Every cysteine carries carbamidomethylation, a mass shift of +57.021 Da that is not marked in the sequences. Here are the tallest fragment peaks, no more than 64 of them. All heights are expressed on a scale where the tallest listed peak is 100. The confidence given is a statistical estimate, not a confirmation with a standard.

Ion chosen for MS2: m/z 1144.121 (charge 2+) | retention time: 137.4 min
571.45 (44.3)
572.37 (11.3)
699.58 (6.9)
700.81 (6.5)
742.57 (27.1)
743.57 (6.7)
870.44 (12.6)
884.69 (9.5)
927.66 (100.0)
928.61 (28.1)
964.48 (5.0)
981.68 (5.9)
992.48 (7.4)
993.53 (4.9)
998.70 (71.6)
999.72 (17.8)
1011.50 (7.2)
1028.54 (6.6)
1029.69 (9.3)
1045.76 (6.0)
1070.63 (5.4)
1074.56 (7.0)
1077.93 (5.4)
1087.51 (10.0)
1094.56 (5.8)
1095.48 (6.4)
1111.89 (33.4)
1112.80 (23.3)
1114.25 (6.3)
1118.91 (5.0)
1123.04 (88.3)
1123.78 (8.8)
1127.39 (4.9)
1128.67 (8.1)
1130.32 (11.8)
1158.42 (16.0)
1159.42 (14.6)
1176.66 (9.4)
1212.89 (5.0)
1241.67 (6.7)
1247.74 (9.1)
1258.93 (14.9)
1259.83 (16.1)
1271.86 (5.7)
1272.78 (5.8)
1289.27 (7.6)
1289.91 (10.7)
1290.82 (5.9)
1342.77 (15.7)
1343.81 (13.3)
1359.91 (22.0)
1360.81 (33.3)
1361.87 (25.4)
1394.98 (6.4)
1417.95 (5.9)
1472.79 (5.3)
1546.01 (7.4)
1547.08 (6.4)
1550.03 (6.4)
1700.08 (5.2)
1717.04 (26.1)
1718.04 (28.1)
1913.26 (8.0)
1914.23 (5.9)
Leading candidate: AIDSAVEELTFIAGQK(carb)PVVTR
Match confidence: 0.90
Could also be: -
PTMs: carbamylation on K16
Chemical formula: C101H167N27O33
Calculated monoisotopic mass: 2286.2220 Da
Intensity explained: 67%
Species: Bacillus subtilis
Order not shown by the fragments: A1-L9, P17-V18, V19-R21
Explained peaks:
y5	571.45
y6	742.57
y7	870.44
y8	927.66
y9	998.70
y10	1111.89
y11	1258.93
y12	1359.91
b9	928.61
b10	1029.69
b11	1176.66
b12	1289.91
b13	1360.81
b14	1417.95
b15	1546.01
b16	1717.04
b18	1913.26
y9-NH3	981.68
b10-H2O	1011.50
b12-H2O	1271.86
b12-NH3	1272.78
b13-H2O	1342.77
b16-NH3	1700.08
y5 isotope	572.37
y6 isotope	743.57
y9 isotope	999.72
y10 isotope	1112.80
b12 isotope	1290.82
b13-H2O isotope	1343.81
b13 isotope	1361.87
b15 isotope	1547.08
b16 isotope	1718.04
b18 isotope	1914.23

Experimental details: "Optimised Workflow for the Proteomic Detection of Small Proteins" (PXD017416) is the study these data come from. The sample material stems from Bacillus subtilis subsp. subtilis str. 168. The proteins had been digested by trypsin. How were the ions fragmented? By CID. The fragment scans are low resolution (about ±0.5 m/z).